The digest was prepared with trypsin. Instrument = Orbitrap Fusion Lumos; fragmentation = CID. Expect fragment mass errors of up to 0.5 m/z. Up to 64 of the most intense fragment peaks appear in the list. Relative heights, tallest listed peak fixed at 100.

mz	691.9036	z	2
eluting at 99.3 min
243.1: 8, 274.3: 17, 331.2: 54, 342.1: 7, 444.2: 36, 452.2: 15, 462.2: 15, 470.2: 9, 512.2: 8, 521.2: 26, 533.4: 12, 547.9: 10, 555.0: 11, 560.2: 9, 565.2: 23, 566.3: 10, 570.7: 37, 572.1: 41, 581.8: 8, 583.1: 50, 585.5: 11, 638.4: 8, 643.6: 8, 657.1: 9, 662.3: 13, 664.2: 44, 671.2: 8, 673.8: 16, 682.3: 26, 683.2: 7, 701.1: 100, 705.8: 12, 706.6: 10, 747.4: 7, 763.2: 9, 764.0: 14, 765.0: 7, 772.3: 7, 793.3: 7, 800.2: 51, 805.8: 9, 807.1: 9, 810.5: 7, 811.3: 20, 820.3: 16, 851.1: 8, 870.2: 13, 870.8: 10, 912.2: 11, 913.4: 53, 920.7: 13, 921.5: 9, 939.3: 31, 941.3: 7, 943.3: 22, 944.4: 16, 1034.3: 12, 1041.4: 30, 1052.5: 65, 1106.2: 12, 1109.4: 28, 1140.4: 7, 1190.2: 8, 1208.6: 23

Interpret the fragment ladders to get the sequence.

Precursor neutral mass is 1381.793 Da (m/z 691.9036, charge state 2+).

y series | from C-terminus | start H2O + H+ (19.018):
y2 274.3: +255.3 = a mass that would fit R + V
y3 331.2: +56.9 = G
y4 444.2: +113.0 = L/I
y5 572.1: +127.9 = K/Q
y6 701.1: +129.0 = E
y7 800.2: +99.1 = V
y8 913.4: +113.2 = L/I
y9 1041.4: +128.0 = K/Q
y10 1140.4: +99.0 = V
MH+ exceeds the last y ion by 242.4, corresponding to a mass that would fit E + L/I, or K/Q + N

Reading the b ions from the N-terminus, with a proton (1.007) as the start:
b2 243.1: +242.1 = a mass that would fit E + L/I, or K/Q + N
b3 342.1: +99.0 = V
b4 470.2: +128.1 = K/Q
b5 583.1: +112.9 = L/I
b6 682.3: +99.2 = V
b7 811.3: +129.0 = E
b8 939.3: +128.0 = K/Q
b9 1052.5: +113.2 = L/I
b10 1109.4: +56.9 = G
b11 1208.6: +99.2 = V
Gap between the last b ion and the whole peptide (MH+, less water): 156.2 = R

Together the steps give [242.1]V(K/Q)LVE(K/Q)LGVR, with each open stretch written as its mass. Any L could be I.

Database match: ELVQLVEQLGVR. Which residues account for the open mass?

The gap of 242.1 is EL, calculated 242.127.
Peptide mass: 1381.793 Da (calculated).

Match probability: 99%
Interpreted peaks: 243.1 -> b2+, 274.3 -> y2+, 331.2 -> y3+, 342.1 -> b3+, 444.2 -> y4+, 452.2 -> b4-H2O+, 470.2 -> b4+, 512.2 -> y9-H2O++, 521.2 -> y9++, 565.2 -> b5-H2O+, 570.7 -> y10++, 572.1 -> y5+, 583.1 -> b5+, 664.2 -> b6-H2O+, 682.3 -> b6+, 701.1 -> y6+, 793.3 -> b7-H2O+, 800.2 -> y7+, 811.3 -> b7+, 913.4 -> y8+, 939.3 -> b8+, 1034.3 -> b9-H2O+, 1041.4 -> y9+, 1052.5 -> b9+, 1109.4 -> b10+, 1140.4 -> y10+, 1208.6 -> b11+